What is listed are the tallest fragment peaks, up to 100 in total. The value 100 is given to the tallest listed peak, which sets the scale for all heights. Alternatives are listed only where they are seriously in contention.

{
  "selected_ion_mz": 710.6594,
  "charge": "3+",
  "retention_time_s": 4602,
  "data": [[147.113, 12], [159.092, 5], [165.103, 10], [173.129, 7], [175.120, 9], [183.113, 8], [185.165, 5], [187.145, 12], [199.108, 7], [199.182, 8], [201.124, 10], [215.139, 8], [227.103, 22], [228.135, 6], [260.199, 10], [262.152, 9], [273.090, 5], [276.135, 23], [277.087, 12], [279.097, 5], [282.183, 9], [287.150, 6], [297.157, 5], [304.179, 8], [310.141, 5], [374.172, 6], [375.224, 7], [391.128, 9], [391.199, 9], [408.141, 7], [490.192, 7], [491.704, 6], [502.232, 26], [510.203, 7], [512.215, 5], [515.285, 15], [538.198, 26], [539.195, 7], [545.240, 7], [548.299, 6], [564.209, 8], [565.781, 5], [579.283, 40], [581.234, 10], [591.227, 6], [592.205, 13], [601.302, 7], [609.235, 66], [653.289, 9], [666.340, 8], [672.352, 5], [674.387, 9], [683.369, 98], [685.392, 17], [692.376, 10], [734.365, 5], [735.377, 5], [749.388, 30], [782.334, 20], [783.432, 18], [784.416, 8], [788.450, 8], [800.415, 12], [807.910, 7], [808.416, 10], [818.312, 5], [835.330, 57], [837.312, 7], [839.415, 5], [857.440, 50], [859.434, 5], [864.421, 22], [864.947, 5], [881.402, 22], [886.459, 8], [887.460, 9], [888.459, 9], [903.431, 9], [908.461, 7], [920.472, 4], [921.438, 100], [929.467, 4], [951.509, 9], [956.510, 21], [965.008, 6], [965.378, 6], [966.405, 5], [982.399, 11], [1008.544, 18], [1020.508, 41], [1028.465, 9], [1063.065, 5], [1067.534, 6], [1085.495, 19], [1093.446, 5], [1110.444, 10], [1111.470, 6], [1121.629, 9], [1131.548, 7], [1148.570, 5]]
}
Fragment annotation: 147.113 y1, 199.108 PE-28 internal, 227.103 PE internal, 228.135 QV internal, 260.199 y2, 276.135 FQ internal, 277.087 b2, 374.172 PEF internal, 375.224 y3, 391.128 b3, 502.232 PEFQ internal, 510.203 a4, 515.285 y5-64, 538.198 b4, 545.240 b5-64, 565.781 y11-18^2, 579.283 y5, 591.227 b5-18, 592.205 b5-17, 601.302 PEFQV internal, 609.235 b5, 685.392 y7-64, 692.376 y6, 749.388 y7, 800.415 y8-64, 818.312 b7-17, 835.330 b7, 857.440 y9-64, 864.421 y8, 903.431 y9-18, 921.438 y9, 956.510 y10-64, 965.378 b8-17, 982.399 b8, 1020.508 y10, 1093.446 b9-17, 1110.444 b9, 1131.548 y11-17, 1148.570 y11
Rank 1: M(+15.99)ENFAPEFQVGDGIGM(+15.99)DLK
Probability correct: 0.99
Modifications: oxidation on M1 and oxidation on M16
Formula: C92H140N22O32S2
Mass error: +5.5 ppm
Cleavages seen: 15 of 18
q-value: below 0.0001
Protein match: Serine/threonine-protein kinase RIO3 (RIOK3, O14730)
Neutral mass: 2128.956 Da

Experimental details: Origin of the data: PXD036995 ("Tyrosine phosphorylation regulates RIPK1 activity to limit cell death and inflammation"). The analysed material came from Homo sapiens. The study asks how tyrosine phosphorylation of RIPK1 regulates TNF-induced cell death and inflammation. For the proteomics part, Flag-tagged human RIPK1 was overexpressed in HEK293T cells and immunoprecipitated to identify associated proteins, including candidate kinases, by LC-MS/MS of excised gel bands. The sample: strain: HEK293T; material: cells; genotype: overexpression of Flag-tagged human RIPK1; treatment: anti-Flag pull-down of Flag-RIPK1; extract: anti-Flag immunoprecipitate, in-gel tryptic digest. Digestion protease: trypsin. Fragmentation by HCD; spectra measured on Orbitrap Fusion.